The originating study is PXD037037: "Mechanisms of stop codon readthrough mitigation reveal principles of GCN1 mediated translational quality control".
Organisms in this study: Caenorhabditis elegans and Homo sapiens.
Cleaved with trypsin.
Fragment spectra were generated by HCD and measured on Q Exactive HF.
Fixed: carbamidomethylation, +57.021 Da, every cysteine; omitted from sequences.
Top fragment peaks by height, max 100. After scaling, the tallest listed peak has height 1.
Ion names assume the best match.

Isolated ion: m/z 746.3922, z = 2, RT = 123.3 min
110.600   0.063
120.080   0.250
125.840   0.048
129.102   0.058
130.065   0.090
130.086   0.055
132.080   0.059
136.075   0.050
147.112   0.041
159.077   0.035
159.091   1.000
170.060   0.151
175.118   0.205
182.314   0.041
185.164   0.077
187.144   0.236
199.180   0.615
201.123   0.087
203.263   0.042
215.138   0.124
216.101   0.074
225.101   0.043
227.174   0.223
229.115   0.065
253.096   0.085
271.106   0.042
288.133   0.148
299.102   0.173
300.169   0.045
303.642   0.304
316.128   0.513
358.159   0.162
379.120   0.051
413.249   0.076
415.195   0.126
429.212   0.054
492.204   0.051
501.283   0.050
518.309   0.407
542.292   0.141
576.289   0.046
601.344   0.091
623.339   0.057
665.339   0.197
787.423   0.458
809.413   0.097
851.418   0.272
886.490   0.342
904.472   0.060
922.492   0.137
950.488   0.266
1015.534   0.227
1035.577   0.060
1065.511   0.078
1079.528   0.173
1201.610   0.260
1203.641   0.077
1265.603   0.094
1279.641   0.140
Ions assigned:
- y1 +R, 175.12
- y4 +PFV, 518.31
- y5 +M(ox), 665.34
- y6 +W, 851.42
- y7 +V, 950.49
- y8 +E, 1079.53
- y9 +W, 1265.60
- b2 +LI, 227.17
- b3 +W, 413.25
- b4 +E, 542.29
- y4-17, 501.28
- y5-64, 601.34
- y6-64, 787.42
- y7-64, 886.49
- y8-64, 1015.53
- y9-64, 1201.61
- a2, 199.18
- int. EV-28, 201.12
- int. EV, 229.12
- int. WE-28, 288.13
- int. IW, 300.17
- int. WE, 316.13
- int. WEV, 415.20
- int. IWE, 429.21
- imm(F), 120.08
- imm(W), 159.09
What it could be:
1. LIWEVWM(ox)PFVR, probability 99%
Modifications: oxidation on M7
Formula: C74H106N16O15S
Matched intensity: 69%
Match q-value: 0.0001
Source protein: Tuftelin-interacting protein 11 (TFIP11, Q9UBB9)
Position in protein: 480-490